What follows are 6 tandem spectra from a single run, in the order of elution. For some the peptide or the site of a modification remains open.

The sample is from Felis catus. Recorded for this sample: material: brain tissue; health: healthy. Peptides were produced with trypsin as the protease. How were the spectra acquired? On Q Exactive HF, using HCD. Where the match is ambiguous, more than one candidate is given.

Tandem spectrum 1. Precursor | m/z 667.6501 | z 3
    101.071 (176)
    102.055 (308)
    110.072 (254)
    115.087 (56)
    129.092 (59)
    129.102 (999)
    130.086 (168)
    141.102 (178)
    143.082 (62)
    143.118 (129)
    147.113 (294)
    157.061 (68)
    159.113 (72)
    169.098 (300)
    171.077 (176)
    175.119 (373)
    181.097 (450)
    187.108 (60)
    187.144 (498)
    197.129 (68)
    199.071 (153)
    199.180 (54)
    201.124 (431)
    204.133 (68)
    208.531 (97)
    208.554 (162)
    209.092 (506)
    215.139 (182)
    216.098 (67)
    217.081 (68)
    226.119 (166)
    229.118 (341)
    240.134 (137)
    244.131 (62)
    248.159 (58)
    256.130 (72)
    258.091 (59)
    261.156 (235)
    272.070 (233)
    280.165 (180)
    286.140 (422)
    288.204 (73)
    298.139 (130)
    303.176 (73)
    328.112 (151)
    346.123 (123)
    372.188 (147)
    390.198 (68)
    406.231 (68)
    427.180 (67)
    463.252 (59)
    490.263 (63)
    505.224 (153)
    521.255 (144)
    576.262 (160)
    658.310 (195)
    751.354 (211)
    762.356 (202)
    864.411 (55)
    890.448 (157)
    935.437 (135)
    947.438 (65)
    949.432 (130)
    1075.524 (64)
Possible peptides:
1. EPVSSPAEEKEELADENK 0.90
Labelled peaks: 129.102 y1-H2O, 209.092 b2-H2O, 102.055 a1, 147.113 y1, 261.156 y2, 751.354 y13++, 658.310 y11-H2O++, 130.086 y1-NH3, 576.262 y5, 505.224 y4, 372.188 y3-H2O, 298.139 internal PAE, 256.130 internal SPA, 390.198 y3, 427.180 internal PAEE, 947.438 y8, 1075.524 y9, 244.131 y2-NH3

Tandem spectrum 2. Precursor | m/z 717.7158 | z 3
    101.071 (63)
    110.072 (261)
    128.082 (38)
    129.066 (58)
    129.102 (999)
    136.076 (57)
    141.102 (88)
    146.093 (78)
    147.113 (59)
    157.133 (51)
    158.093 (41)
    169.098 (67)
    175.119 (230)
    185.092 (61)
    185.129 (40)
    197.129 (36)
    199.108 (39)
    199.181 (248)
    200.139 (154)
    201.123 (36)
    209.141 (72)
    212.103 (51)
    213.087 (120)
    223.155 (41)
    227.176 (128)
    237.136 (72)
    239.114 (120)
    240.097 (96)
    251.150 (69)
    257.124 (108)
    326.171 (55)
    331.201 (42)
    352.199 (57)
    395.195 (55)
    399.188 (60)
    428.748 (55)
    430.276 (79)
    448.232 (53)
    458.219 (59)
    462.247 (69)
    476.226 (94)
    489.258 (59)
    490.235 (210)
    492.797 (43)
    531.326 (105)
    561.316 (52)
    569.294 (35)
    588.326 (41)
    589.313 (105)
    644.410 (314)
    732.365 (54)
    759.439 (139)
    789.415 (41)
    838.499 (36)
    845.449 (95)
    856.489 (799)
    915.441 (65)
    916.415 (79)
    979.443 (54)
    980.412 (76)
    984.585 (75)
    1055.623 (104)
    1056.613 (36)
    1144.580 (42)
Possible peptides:
1. QQIHVEM[Oxidation]DVAKPDLTAALR 0.99
Labelled peaks: 856.489 y8, 644.410 y6, 110.072 imm(H), 175.119 y1, 200.139 internal AK, 759.439 y7, 239.114 b2-H2O, 213.087 internal PD, 257.124 b2, 589.313 b5-NH3, 531.326 y5, 1055.623 y10, 240.097 b2-NH3, 430.276 y4, 980.412 b8-NH3, 984.585 y9, 209.141 internal HV-CO, 237.136 internal HV, 251.150 internal IH, 101.071 a1, 185.092 internal PD-CO, 489.258 b4-H2O, 352.199 b3-H2O, 428.748 y8++, 326.171 internal PDL, 157.133 internal AL-CO, 492.797 y9++, 158.093 y1-NH3, 223.155 internal IH-CO, 588.326 b5-H2O, 185.129 internal AL, 569.294 internal PDLTAA

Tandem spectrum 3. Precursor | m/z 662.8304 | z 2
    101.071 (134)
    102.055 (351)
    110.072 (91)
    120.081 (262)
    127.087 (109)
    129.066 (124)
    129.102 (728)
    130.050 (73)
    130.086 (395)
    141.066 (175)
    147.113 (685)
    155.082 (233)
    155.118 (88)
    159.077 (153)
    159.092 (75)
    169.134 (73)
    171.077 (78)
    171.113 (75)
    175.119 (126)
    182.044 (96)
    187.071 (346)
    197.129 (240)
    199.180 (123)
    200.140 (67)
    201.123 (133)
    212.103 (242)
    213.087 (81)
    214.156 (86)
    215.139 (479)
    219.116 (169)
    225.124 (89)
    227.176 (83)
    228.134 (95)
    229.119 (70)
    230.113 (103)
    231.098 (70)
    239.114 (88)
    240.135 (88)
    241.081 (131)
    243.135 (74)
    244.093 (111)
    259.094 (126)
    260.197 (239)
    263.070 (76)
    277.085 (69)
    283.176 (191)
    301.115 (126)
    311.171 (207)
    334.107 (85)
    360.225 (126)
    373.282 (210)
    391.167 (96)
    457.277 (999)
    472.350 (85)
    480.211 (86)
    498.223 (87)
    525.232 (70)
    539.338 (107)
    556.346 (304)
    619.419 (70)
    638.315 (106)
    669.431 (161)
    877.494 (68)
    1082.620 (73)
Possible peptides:
1. ADM[Oxidation]ENEFVLIK 0.99
Labelled peaks: 129.102 y1-H2O, 147.113 y1, 130.086 y1-NH3, 102.055 imm(E), 187.071 b2, 120.081 imm(F), 260.197 y2, 373.282 y3, 159.077 a2, 334.107 b3, 472.350 y4, 619.419 y5

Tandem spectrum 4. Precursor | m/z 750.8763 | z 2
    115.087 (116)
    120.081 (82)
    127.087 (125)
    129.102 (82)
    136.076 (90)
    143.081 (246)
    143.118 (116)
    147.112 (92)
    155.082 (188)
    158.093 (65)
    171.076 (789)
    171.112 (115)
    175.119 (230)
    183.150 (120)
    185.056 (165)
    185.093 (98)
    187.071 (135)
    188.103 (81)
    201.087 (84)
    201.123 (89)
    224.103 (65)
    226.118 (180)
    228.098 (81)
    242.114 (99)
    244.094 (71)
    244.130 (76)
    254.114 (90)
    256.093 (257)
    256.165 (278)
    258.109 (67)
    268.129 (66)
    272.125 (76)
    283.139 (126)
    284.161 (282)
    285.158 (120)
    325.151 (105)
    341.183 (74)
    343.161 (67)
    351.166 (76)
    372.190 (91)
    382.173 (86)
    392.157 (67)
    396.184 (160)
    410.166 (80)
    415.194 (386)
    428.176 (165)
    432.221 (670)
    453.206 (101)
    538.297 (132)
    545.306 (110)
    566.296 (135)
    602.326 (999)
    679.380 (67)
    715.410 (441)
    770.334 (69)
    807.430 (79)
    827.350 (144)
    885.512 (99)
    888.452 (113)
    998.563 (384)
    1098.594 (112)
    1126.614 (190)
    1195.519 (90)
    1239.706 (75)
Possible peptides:
1. DSAEPLGAWLQDAK 0.60
Labelled peaks: 256.093 b3-H2O, 185.056 b2-H2O, 888.452 y8, 1098.594 y10, 147.112 y1, 201.123 y2-NH3, 129.102 y1-H2O

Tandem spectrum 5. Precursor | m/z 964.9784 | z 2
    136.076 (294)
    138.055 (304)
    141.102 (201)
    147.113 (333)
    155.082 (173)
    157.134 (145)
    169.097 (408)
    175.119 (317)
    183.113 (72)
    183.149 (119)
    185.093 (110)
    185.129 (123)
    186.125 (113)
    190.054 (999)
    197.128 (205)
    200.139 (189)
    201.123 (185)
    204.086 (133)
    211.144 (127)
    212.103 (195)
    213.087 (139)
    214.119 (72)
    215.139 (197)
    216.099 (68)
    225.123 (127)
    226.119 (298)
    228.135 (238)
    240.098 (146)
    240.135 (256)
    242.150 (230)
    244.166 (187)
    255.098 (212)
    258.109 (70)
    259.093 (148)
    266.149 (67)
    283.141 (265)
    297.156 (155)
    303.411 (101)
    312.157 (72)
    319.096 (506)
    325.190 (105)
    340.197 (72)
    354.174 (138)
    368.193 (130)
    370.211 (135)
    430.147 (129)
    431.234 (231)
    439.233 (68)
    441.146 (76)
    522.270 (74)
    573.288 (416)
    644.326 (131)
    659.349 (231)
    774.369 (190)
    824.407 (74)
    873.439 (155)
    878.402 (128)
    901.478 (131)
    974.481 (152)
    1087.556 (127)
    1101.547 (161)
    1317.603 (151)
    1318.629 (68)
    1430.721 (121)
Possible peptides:
1. LQQELDDLTVDLDQQR 0.99
Labelled peaks: 175.119 y1, 431.234 y3, 659.349 y5, 242.150 b2, 774.369 y6, 873.439 y7, 974.481 y8, 1317.603 y11, 370.211 b3, 225.123 b2-NH3, 1087.556 y9, 1430.721 y12

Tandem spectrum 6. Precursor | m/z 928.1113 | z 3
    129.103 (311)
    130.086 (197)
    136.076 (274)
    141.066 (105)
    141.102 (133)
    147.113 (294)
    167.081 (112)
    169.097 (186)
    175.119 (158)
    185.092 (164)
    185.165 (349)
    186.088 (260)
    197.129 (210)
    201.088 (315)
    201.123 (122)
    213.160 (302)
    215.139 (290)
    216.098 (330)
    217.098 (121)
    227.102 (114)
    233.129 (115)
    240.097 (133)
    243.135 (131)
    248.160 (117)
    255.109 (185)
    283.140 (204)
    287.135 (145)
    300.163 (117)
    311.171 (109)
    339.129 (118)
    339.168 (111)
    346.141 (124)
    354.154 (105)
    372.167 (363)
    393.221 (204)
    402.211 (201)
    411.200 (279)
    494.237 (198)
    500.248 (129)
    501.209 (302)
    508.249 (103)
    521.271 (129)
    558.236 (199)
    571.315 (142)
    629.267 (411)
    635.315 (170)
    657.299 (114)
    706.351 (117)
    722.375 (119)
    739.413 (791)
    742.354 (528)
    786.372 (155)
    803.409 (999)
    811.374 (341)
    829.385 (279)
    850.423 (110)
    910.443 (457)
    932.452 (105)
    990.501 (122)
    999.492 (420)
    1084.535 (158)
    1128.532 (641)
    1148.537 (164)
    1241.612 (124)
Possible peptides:
1. AYHEQLSVAEITNAC[Carbamidomethyl]FEPSNQM[Oxidation]VK 0.99
Labelled peaks: 1128.532 b10, 742.354 b6, 910.443 b8-H2O, 999.492 b9, 629.267 b5, 372.167 b3, 811.374 b7-H2O, 129.103 y1-H2O, 501.209 b4, 147.113 y1, 829.385 b7, 136.076 imm(Y), 393.221 y3, 130.086 y1-NH3, 635.315 y5, 287.135 internal TNA, 521.271 y4, 500.248 b9++, 1241.612 b11, 217.098 b2-H2O, 354.154 b3-H2O, 508.249 internal HEQL